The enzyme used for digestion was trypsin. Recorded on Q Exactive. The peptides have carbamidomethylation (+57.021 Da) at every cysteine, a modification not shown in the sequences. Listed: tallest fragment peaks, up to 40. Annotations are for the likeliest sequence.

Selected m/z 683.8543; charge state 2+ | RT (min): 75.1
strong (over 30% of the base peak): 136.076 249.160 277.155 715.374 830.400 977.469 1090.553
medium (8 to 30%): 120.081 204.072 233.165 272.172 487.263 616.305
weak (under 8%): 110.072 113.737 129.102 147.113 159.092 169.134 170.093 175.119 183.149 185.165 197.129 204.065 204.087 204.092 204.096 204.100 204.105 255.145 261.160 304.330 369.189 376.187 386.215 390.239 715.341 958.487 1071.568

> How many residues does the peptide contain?
The peptide has 11 residues.

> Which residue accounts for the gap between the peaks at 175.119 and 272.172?
The difference is 97.053, which corresponds to proline (P), residue mass 97.053.

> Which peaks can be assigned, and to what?
imm. F at 120.081; imm. Y at 136.076; y1 at 175.119; int IF-CO at 233.165; a2 at 249.160; y2-NH3 at 255.145; int IF at 261.160; y2 at 272.172; b2 at 277.155; y3-NH3 at 369.189; int IFD at 376.187; y3 at 386.215; b3 at 390.239; y4 at 487.263; y5 at 616.305; y6 at 715.374; y7 at 830.400; y8 at 977.469; y9 at 1090.553

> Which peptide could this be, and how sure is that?
1. IYIFDVETNPR	firm